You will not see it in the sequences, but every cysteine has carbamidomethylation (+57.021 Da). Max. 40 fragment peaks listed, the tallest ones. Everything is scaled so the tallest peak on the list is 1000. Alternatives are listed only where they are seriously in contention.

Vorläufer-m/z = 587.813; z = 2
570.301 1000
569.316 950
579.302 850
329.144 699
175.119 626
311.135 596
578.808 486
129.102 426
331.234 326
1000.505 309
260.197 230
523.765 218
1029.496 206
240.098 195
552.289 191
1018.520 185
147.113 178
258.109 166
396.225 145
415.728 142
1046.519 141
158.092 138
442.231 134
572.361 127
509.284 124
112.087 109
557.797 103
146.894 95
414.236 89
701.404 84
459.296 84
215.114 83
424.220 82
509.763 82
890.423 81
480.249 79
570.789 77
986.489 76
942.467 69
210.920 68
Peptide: KSEEEVAARR, probability 0.99
Modified residues: none
Monoisotopic mass: 1173.6102 Da
Protein match: Lactotransferrin (LTF, P02788)
Location: 352-361
Species: Homo sapiens
Neutral mass: 1173.611 Da
Stretches of unproven order: V6-R9
Labelled peaks:
- 175.119: y1
- 572.361: y5
- 701.404: y6
- 415.728: y7++
- 480.249: y8++
- 1046.519: y9
- 523.765: y9++
- 1000.505: b9
- 158.092: y1-NH3
- 942.467: y8-NH3
- 1029.496: y9-NH3
- 578.808: prec-H2O++
- 579.302: prec-NH3++
- 112.087: imm. R-NH3

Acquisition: Material from Homo sapiens was analysed. Sample details: material: stimulated saliva; extract: LysC and trypsin digest; method: nano-LC C18 reversed phase, Q Exactive HF, top12 DDA HCD. Enzymatic digestion was performed using trypsin. Peptides were fragmented with HCD.